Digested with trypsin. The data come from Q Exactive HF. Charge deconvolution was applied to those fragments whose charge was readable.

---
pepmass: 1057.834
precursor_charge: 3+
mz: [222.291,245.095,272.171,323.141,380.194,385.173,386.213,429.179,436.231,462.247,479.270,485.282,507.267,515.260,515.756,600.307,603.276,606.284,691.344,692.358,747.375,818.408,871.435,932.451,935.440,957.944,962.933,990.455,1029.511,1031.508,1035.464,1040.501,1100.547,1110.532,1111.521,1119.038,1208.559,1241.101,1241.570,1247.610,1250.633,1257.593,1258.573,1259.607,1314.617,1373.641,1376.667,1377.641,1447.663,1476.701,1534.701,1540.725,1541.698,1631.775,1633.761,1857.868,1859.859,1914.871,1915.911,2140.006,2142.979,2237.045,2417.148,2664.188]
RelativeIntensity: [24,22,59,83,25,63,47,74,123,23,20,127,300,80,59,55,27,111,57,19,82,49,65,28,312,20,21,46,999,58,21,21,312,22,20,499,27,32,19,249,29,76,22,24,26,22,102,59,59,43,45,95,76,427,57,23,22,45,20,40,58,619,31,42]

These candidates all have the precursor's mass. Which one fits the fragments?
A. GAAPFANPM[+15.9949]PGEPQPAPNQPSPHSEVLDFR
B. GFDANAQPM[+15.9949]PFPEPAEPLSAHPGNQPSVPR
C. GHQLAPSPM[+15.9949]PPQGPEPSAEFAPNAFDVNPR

C.

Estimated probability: 0.99
Assigned peaks: 245.095 (int PM[+15.9949]) | 272.171 (y2) | 323.141 (b3) | 380.194 (int PPQG) | 386.213 (y3) | 429.179 (int PSPM[+15.9949]) | 436.231 (b4) | 479.270 (a5) | 485.282 (y4) | 507.267 (b5) | 515.260 (y9^2) | 600.307 (y5) | 603.276 (int PSAEFA) | 606.284 (int PPQGPE) | 691.344 (b7) | 747.375 (y6) | 818.408 (y7) | 871.435 (b9-CH4SO) | 932.451 (y8) | 935.440 (b9) | 957.944 (y18^2) | 962.933 (b19^2) | 1029.511 (y9) | 1100.547 (y10) | 1110.532 (y21-NH3^2) | 1111.521 (b11-H2O) | 1119.038 (y21^2) | 1241.101 (y23^2) | 1247.610 (y11) | 1257.593 (b12) | 1314.617 (b13) | 1376.667 (y12) | 1534.701 (y14) | 1540.725 (b15) | 1631.775 (y15) | 1857.868 (y17) | 1914.871 (y18) | 2140.006 (y20) | 2142.979 (b21) | 2237.045 (y21) | 2417.148 (y23-CH4SO)